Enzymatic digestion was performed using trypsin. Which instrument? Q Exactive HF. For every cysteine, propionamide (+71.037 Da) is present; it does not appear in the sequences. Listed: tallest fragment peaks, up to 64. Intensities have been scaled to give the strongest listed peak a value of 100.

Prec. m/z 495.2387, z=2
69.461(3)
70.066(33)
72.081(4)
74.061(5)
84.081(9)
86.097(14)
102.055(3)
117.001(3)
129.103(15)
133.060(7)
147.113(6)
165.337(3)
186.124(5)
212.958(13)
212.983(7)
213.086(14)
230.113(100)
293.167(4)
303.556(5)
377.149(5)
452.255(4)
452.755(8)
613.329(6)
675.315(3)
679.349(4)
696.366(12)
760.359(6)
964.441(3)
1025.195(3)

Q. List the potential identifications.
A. GKENALM(ox)PN (99%)

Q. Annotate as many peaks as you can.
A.
| m/z | ion |
|---|---|
| 70.07 | imm P |
| 84.08 | imm K-NH3 |
| 86.10 | imm L/I |
| 102.06 | imm E |
| 133.06 | y(1) |
| 186.12 | b(2) |
| 213.09 | y(2)-NH3 |
| 230.11 | y(2) |
| 377.15 | y(3) |
| 613.33 | b(6) |
| 675.32 | y(6) |
| 696.37 | b(7)-CH4SO |
| 760.36 | b(7) |

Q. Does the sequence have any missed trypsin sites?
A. The sequence shows 1: after K2.

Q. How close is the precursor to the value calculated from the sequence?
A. Computed m/z 495.2397, giving -2.0 ppm error.

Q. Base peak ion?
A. What appears at m/z 230.113 is y(2), namely the last 2 residues (PN), charge 1+.